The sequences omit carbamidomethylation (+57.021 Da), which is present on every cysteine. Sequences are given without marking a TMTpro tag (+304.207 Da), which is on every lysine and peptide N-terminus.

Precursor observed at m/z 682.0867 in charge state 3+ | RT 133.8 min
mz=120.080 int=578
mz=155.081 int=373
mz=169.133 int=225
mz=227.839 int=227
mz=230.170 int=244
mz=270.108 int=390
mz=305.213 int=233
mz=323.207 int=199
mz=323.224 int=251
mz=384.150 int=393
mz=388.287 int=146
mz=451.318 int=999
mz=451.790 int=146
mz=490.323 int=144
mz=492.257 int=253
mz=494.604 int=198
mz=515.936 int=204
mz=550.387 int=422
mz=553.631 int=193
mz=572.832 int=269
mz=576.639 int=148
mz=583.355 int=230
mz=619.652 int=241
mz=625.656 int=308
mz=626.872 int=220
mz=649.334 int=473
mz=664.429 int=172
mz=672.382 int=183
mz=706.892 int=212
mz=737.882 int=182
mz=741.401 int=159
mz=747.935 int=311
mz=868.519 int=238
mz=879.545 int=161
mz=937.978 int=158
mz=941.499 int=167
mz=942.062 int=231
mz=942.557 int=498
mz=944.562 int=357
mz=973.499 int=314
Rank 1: KLEADSLEVK
ID confidence: secure
Modifications: only the fixed ones; Elemental formula: C73[13C]21H161N15[15N]6O27; Calculated monoisotopic mass: 2043.2397 Da; Error: -0.7 ppm; Matched intensity: 25%; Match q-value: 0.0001; Protein match: Early endosome antigen 1 (EEA1, Q15075); Observed mass: 2043.238 Da; Stretches of unproven order: K1-E3, A4-D5, L7-E8
Ions assigned:
mz=120.080 int=578 <unassigned>
mz=155.081 int=373 <unassigned>
mz=169.133 int=225 <unassigned>
mz=227.839 int=227 <unassigned>
mz=230.170 int=244 <unassigned>
mz=270.108 int=390 <unassigned>
mz=305.213 int=233 <whole tag>
mz=323.207 int=199 <unassigned>
mz=323.224 int=251 <unassigned>
mz=384.150 int=393 <unassigned>
mz=388.287 int=146 <unassigned>
mz=451.318 int=999 <y1>
mz=451.790 int=146 <unassigned>
mz=490.323 int=144 <b3++>
mz=492.257 int=253 <unassigned>
mz=494.604 int=198 <unassigned>
mz=515.936 int=204 <unassigned>
mz=550.387 int=422 <y2>
mz=553.631 int=193 <unassigned>
mz=572.832 int=269 <unassigned>
mz=576.639 int=148 <unassigned>
mz=583.355 int=230 <b5++>
mz=619.652 int=241 <unassigned>
mz=625.656 int=308 <unassigned>
mz=626.872 int=220 <b6++>
mz=649.334 int=473 <unassigned>
mz=664.429 int=172 <unassigned>
mz=672.382 int=183 <unassigned>
mz=706.892 int=212 <unassigned>
mz=737.882 int=182 <unassigned>
mz=741.401 int=159 <unassigned>
mz=747.935 int=311 <b8++>
mz=868.519 int=238 <unassigned>
mz=879.545 int=161 <y5>
mz=937.978 int=158 <unassigned>
mz=941.499 int=167 <unassigned>
mz=942.062 int=231 <unassigned>
mz=942.557 int=498 <unassigned>
mz=944.562 int=357 <unassigned>
mz=973.499 int=314 <unassigned>

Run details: Taxon: Homo sapiens. Sample conditions: method: TMTpro 18-plex, Orbitrap HCD MS2. The enzyme used for digestion was trypsin. Fragmentation: HCD.